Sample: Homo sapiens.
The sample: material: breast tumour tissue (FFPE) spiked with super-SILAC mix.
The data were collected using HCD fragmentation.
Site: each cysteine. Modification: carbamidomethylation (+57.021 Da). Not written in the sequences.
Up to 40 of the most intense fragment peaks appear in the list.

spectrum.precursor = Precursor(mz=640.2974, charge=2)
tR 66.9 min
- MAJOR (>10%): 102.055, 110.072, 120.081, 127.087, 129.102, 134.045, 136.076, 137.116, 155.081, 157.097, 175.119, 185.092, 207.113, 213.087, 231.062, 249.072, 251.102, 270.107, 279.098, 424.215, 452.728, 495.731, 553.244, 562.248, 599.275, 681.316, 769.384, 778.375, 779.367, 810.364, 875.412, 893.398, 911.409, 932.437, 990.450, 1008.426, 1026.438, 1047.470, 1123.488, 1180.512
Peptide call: VGPDTERIYDD [firm]
Chemical formula: C54H82N14O22
Calculated monoisotopic mass: 1278.5728 Da
From protein: Ubiquitin-like modifier-activating enzyme 1 (UBA1, P22314)
Position in protein: 552-562
Species: Homo sapiens
Measured neutral mass: 1278.580 Da
Order not fixed by the main ion series: R7-Y9
Fragment assignments: 102.055: E immonium; 127.087: GP-CO internal; 129.102: a2; 134.045: y1; 136.076: Y immonium; 155.081: GP internal; 157.097: b2; 185.092: PD-CO internal; 213.087: PD internal; 231.062: y2-H2O; 249.072: y2; 251.102: YD-CO internal; 270.107: GPD internal; 279.098: YD internal; 553.244: y9-H2O^2+; 562.248: y9^2+; 599.275: PDTER internal; 681.316: y5; 810.364: y6; 893.398: y7-H2O; 911.409: y7; 1008.426: y8-H2O; 1026.438: y8; 1123.488: y9; 1180.512: y10